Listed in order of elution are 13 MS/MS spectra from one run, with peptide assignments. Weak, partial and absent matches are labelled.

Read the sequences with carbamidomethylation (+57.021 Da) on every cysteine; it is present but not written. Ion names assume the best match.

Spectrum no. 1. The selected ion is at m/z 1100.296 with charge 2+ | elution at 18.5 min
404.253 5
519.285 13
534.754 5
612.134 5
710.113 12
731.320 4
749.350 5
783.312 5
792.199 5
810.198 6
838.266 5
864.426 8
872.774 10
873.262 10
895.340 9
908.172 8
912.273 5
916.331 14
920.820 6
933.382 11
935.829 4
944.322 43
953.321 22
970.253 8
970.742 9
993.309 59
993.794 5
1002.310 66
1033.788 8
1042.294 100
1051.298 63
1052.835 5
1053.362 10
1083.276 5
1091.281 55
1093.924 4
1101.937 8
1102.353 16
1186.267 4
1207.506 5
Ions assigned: -
Peptide matches: unidentified

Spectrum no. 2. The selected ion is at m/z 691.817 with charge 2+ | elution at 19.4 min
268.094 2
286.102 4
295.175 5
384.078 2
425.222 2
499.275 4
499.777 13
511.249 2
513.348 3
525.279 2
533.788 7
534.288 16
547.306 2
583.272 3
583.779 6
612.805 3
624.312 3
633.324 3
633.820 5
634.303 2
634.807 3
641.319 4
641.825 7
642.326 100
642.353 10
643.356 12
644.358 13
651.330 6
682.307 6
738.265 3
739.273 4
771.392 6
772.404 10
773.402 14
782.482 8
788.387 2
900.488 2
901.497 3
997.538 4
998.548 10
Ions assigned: -
Peptide matches: none found

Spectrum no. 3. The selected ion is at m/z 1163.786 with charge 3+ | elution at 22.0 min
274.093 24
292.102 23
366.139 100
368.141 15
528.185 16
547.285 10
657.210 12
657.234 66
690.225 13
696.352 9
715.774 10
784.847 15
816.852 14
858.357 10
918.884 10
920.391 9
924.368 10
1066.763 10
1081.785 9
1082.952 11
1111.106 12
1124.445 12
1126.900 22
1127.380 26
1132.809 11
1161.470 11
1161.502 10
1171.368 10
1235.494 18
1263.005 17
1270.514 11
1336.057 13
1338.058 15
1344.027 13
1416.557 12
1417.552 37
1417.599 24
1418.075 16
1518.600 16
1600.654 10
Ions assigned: -
Peptide matches: no peptide assigned

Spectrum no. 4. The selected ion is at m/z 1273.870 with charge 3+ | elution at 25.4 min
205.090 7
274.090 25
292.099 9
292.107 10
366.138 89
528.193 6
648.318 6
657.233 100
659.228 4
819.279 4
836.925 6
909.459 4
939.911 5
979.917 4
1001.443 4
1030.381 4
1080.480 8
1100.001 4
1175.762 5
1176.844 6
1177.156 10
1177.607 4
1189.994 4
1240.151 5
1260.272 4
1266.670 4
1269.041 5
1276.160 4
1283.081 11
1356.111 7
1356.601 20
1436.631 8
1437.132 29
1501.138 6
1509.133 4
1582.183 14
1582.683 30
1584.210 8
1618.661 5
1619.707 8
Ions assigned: -
Peptide matches: unidentified

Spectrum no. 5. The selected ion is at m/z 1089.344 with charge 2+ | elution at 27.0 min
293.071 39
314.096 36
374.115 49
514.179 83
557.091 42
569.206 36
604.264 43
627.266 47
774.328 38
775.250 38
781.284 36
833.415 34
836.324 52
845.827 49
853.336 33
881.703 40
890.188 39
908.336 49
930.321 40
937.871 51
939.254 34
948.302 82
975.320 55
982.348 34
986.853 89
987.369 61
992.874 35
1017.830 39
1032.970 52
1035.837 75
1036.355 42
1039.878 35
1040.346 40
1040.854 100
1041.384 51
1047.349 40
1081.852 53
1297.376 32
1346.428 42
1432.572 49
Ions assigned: -
Peptide matches: no confident match

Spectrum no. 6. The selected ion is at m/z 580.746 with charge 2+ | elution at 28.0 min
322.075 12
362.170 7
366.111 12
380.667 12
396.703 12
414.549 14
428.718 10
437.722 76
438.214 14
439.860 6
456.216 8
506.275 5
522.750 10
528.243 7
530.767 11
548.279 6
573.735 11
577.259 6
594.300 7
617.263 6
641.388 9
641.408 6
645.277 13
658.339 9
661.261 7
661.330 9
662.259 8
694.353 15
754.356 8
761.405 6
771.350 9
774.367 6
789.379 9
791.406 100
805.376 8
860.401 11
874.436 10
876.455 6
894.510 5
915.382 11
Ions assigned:
791.406,y(7)
437.722,y(8)-H3PO4++
694.353,y(6)
874.436,y(8)-H3PO4
774.367,y(7)-NH3
506.275,y(4)
Peptide matches:
#1 STT[Phospho]PTSSPFR (45%)
#2 S[Phospho]TTPTSSPFR (5%)
The doubt is over which residue is modified.

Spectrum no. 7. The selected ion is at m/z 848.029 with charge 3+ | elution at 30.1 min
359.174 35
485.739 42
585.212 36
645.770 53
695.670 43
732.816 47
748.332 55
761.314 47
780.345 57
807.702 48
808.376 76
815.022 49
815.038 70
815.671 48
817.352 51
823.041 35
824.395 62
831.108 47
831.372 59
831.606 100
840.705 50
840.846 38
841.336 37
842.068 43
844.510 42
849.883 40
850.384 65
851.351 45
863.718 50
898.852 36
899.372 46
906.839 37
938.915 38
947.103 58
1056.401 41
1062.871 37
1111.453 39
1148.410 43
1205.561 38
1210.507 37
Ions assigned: -
Peptide matches: no reliable match

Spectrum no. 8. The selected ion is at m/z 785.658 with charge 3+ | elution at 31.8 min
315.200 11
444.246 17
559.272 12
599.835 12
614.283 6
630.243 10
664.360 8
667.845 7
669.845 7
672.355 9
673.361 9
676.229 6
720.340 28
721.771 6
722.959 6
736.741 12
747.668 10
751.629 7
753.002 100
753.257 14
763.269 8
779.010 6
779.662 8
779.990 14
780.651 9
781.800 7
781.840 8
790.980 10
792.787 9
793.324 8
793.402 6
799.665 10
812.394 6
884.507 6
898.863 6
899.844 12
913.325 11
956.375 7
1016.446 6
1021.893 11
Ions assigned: -
Peptide matches: no peptide assigned

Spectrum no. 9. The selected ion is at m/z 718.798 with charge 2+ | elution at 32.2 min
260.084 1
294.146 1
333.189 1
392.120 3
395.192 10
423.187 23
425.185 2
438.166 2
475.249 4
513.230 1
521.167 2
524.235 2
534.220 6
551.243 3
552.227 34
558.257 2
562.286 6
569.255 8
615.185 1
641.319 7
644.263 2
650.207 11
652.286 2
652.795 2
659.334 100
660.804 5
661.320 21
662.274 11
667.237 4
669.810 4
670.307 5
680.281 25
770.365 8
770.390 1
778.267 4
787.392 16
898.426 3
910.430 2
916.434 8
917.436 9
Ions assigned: -
Peptide matches: none found

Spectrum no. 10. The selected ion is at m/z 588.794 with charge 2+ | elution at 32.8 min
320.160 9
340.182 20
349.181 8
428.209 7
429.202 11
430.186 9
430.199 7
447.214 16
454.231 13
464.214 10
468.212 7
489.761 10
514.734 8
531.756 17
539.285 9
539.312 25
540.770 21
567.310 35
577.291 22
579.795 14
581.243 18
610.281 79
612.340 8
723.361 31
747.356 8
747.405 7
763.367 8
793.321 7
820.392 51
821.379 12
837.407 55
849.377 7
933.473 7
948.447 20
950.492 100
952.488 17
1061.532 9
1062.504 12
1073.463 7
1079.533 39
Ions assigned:
820.392,y(7)
577.291,y(5)
948.447,y(8)
531.756,y(9)++
1062.504,y(9)
464.214,y(4)
763.367,y(6)
349.181,y(3)
Peptide matches:
#1 INQGWLDSSR as its M+1 isotope (90%)
Theoretical neutral mass: 1174.5731 Da

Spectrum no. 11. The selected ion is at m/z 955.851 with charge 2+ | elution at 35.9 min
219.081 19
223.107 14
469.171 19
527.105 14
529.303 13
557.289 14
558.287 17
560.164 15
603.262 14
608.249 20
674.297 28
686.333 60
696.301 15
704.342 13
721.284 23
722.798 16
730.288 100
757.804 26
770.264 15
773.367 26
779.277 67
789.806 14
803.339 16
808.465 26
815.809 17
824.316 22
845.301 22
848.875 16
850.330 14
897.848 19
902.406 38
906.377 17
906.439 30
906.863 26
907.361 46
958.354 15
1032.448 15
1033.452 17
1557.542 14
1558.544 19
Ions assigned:
907.361,precursor-H3PO4++ isotope
906.863,precursor-H3PO4++
Peptide matches:
#1 QFS[Phospho]DTDHDLIETDS[Phospho]K (20%)
#2 QFSDT[Phospho]DHDLIETDS[Phospho]K (10%)
#3 QFSDTDHDLIET[Phospho]DS[Phospho]K (5%)
The doubt is over which residue is modified.

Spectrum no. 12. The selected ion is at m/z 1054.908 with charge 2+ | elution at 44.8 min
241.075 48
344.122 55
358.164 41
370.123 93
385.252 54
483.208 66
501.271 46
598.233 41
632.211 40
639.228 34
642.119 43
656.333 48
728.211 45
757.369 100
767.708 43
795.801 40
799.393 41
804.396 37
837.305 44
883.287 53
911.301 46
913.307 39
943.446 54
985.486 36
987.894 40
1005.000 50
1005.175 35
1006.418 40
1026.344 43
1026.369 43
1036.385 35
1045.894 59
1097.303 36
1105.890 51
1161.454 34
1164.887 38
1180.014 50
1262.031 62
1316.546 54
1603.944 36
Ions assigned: -
Peptide matches: none found

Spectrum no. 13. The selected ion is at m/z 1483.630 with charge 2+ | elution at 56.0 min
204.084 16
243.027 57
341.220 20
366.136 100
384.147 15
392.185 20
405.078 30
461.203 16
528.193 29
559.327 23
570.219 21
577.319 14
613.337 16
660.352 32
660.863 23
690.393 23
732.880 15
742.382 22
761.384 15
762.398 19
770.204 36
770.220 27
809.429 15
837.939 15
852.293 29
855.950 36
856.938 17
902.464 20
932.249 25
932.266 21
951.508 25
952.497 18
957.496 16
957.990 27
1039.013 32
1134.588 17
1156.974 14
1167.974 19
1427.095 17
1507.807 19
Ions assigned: -
Peptide matches: no reliable match

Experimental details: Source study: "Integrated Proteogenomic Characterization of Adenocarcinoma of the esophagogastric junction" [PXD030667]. Sample species: Homo sapiens. The peptides result from digestion with trypsin. MS instrument: autoflex.